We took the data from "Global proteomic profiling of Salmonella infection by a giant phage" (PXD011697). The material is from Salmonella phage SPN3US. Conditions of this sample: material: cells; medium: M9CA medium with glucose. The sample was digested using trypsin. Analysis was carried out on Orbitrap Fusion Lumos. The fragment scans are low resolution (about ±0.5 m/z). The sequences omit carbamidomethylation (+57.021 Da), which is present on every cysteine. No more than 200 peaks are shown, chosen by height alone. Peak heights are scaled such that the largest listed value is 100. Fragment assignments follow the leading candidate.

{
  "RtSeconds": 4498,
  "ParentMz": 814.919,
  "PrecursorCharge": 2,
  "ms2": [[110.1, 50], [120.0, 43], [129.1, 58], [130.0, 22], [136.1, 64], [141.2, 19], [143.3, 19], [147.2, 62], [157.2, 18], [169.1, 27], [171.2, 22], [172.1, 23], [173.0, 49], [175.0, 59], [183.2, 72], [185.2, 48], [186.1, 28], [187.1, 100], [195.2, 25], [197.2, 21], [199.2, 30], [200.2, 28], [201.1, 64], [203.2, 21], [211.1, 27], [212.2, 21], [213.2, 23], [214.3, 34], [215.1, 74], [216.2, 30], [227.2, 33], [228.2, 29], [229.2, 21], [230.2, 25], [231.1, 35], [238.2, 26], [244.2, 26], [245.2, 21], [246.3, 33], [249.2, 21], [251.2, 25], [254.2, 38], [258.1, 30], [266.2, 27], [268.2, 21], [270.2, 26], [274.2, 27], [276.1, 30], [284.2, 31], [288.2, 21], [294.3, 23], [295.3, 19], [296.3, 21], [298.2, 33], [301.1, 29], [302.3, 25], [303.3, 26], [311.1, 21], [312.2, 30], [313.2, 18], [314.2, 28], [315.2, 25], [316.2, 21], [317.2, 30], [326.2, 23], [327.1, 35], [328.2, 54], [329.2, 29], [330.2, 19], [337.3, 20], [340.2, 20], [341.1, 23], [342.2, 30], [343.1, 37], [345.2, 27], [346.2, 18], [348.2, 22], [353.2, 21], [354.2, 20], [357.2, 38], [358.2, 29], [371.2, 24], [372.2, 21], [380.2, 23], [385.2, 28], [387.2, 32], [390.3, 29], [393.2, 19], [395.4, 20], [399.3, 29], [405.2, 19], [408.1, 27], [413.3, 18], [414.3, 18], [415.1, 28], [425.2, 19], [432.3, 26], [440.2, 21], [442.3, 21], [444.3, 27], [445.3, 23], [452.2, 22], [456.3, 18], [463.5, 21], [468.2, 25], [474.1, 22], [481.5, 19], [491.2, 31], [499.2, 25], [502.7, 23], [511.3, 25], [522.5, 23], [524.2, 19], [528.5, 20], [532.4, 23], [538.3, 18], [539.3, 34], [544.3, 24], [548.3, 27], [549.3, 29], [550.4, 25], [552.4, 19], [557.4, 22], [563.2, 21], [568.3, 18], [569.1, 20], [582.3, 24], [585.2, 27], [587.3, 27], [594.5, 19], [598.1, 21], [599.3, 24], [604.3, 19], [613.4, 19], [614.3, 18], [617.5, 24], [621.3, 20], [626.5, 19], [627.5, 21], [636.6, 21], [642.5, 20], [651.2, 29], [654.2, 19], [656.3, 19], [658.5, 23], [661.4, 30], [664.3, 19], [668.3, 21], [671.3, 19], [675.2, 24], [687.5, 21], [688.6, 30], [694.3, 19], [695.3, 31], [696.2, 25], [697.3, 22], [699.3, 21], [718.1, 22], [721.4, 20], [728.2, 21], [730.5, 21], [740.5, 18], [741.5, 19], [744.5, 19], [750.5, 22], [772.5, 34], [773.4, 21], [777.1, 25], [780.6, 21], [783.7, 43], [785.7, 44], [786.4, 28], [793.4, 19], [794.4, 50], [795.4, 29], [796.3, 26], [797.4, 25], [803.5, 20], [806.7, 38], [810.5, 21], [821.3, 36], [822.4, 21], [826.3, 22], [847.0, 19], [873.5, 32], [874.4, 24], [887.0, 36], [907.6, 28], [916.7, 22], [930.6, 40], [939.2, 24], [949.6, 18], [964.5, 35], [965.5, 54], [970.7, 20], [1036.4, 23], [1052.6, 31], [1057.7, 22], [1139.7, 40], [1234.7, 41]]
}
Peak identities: 187.1 -> a(2), 215.1 -> b(2), 136.1 -> immonium Y, 175.0 -> y(1), 328.2 -> b(3), 794.4 -> y(8), 120.0 -> immonium F, 964.5 -> y(10), 246.3 -> y(2), 695.3 -> y(7), 491.2 -> y(5) or b(4), 390.3 -> y(4), 795.4 -> y(8) iso1, 907.6 -> y(9), 548.3 -> y(6), 303.3 -> y(3), 197.2 -> b(2)-H2O
Best candidate: DVIYSSGIVFGTSGAR 0.99
PTMs: none
Calculated monoisotopic mass: 1627.8206 Da
Intensity explained: 13%
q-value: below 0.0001
Measured neutral mass: 1627.823 Da